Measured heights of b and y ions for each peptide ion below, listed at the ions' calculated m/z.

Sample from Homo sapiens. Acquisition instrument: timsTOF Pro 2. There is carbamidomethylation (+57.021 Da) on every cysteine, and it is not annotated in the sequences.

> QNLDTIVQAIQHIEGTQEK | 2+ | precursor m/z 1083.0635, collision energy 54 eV
  784.420:100 <b7>
  572.267:72 <b5>
  1069.527:66 <y9>
  983.516:65 <b9>
  685.352:61 <b6>
  562.283:60 <y5>
  1182.611:59 <y10>
  276.155:58 <y2>
  691.326:55 <y6>
  356.193:42 <b3>
  941.469:26 <y8>
  1096.600:16 <b10>
  912.479:14 <b8>

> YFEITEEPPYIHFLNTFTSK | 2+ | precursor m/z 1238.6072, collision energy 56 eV
  783.356:100 <b6>
  912.399:73 <b7>
  440.182:71 <b3>
  311.139:69 <b2>
  654.313:54 <b5>
  553.266:53 <b4>
  697.352:49 <y6>
  1564.816:32 <y13>
  1094.563:29 <y9>
  810.436:28 <y7>

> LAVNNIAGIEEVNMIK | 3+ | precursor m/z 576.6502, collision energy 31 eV
  604.349:100 <y5>
  1103.577:72 <y10>
  862.434:59 <y7>
  625.367:58 <b6>
  1032.539:43 <y9>
  866.509:42 <b9>
  753.425:39 <b8>
  696.404:34 <b7>
  512.283:26 <b5>
  505.280:26 <y4>
  733.391:26 <y6>

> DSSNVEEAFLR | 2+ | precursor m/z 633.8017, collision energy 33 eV
  764.394:100 <y6>
  635.351:94 <y5>
  863.462:47 <y7>
  503.210:41 <b5>
  977.505:41 <y8>
  404.141:37 <b4>
  506.309:34 <y4>
  1064.537:30 <y9>

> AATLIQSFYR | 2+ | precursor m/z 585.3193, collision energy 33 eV
  700.341:100 <y5>
  338.182:51 <y2>
  813.425:47 <y6>
  926.509:45 <y7>
  572.283:41 <y4>
  685.388:38 <b7>